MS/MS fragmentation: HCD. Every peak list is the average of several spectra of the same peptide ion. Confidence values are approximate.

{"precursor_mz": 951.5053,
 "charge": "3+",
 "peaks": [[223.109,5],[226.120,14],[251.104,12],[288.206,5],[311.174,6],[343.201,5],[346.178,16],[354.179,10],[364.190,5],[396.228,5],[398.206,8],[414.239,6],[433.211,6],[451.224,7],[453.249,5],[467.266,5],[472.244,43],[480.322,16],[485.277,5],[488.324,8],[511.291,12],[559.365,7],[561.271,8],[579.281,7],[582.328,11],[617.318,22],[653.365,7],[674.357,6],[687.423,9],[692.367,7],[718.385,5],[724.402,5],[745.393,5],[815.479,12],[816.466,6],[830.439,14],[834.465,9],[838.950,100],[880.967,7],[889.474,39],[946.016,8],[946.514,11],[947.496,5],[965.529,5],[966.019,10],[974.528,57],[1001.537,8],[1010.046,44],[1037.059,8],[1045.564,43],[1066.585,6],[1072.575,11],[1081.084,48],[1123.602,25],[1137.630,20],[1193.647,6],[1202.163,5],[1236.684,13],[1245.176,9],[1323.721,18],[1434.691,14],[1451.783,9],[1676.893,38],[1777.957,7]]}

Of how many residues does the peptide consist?
It contains 27 residues.

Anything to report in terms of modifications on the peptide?
No, nothing to report.

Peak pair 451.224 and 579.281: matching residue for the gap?
The distance between the peaks is 128.057, which fits the residue mass of glutamine (Q), 128.059.

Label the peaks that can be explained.
y2 (288.206) | y4 (488.324) | y5 (559.365) | y6 (687.423) | y7 (815.479) | y9 (1066.585) | y10 (1123.602) | y11 (1236.684) | y12 (1323.721) | y13 (1451.783) | y15 (1676.893) | y15++ (838.950) | y16 (1777.957) | y16++ (889.474) | y17++ (946.016) | y18++ (974.528) | y19++ (1010.046) | y20++ (1045.564) | y21++ (1081.084) | y22++ (1137.630) | y24++ (1245.176) | b2 (251.104) | b3 (364.190) | b4 (451.224) | b5 (579.281) | b6 (692.367) | y12-H2O++ (653.365) | y15-NH3++ (830.439) | y16-NH3++ (880.967) | y18-H2O++ (965.529) | y18-NH3++ (966.019) | y19-NH3++ (1001.537) | y20-NH3++ (1037.059) | y21-NH3++ (1072.575) | b3-H2O (346.178) | b4-H2O (433.211) | b5-H2O (561.271) | b6-H2O (674.357) | b7-H2O (745.393) | a2 (223.109) | internal PQ (226.120) | internal AGLT (343.201) | internal PQQ (354.179) | y17++ isotope (946.514)

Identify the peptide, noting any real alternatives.
YSISQLAAAGLTPQQSLGNHQQASLLR
Certainty: 99%

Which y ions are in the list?
y2, y4, y5, y6, y7, y9, y10, y11, y12, y13, y15, y16, y17, y18, y19, y20, y21, y22 and y24.

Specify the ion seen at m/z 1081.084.
The ion observed at m/z 1081.084 is y21++. It represents the last 21 residues (AAAGLTPQQSLGNHQQASLLR), charge 2+.